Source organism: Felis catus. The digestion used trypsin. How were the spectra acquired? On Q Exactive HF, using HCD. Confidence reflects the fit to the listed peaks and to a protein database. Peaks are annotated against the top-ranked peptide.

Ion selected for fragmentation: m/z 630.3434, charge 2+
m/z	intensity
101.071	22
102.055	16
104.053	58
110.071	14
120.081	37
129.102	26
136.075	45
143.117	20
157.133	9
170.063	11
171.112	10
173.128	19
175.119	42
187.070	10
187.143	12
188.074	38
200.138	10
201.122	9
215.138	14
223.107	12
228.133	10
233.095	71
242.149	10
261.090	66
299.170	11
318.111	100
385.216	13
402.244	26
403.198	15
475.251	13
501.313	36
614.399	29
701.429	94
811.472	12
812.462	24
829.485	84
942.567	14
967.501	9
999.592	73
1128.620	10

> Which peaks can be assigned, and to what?
101.071 is Q immonium, 102.055 is E immonium, 104.053 is M immonium, 143.117 is internal-GL-28, 171.112 is internal-GL, 173.128 is internal-SL-28, 175.119 is y1, 187.070 is internal-EG, 200.138 is internal-NL-28, 201.122 is internal-SL, 228.133 is internal-NL, 233.095 is a2, 242.149 is internal-LQ, 261.090 is b2, 299.170 is internal-GLQ, 318.111 is b3, 385.216 is y3-17, 402.244 is y3, 501.313 is y4, 614.399 is y5, 701.429 is y6, 811.472 is y7-18, 812.462 is y7-17, 829.485 is y7, 942.567 is y8, 999.592 is y9

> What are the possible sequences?
MEGLQSLVNLR
Certainty: 0.99
Also possible: -

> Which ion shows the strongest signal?
m/z 318.111 is labelled b3, which refers to the first 3 residues (MEG), charge 1+.

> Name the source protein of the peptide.
Protein phosphatase 1 regulatory subunit 7 (PPP1R7, A0ABI7XGP7), residues 239 to 249.